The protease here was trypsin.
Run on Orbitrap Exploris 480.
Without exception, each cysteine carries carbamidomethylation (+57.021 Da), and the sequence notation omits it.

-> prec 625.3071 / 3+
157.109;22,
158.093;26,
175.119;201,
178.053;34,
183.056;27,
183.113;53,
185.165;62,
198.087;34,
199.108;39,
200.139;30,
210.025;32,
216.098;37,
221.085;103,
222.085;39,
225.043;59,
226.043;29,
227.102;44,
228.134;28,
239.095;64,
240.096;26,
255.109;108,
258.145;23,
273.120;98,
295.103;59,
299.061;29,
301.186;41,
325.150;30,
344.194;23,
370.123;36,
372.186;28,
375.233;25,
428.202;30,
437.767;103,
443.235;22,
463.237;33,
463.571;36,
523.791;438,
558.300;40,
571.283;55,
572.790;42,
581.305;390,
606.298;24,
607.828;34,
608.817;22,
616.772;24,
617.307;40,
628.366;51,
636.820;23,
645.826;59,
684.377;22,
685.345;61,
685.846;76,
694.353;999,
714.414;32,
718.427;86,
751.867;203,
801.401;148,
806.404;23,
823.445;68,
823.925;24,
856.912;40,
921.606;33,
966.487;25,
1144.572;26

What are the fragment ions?
175.119 (y1) | 375.233 (y3) | 718.427 (y6) | 437.767 (y7++) | 523.791 (y9++) | 581.305 (y10++) | 645.826 (y11++) | 694.353 (y12++) | 751.867 (y13++) | 801.401 (y14++) | 606.298 (y16+++) | 273.120 (b3) | 372.186 (b4) | 157.109 (y1-H2O) | 158.093 (y1-NH3) | 1144.572 (y10-NH3) | 572.790 (y10-NH3++) | 636.820 (y11-H2O++) | 685.345 (y12-H2O++) | 685.846 (y12-NH3++) | 856.912 (y15-NH3++) | 255.109 (b3-H2O) | 344.194 (a4) | 198.087 (internal-SQ-H2O) | 199.108 (internal-PE-CO) | 200.139 (internal-QV-CO) | 216.098 (internal-SQ) | 227.102 (internal-PE) | 228.134 (internal-QV)

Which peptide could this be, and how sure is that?
GSQVDPEN[Deamidated]GDRPFVLSR
Estimated probability: 0.99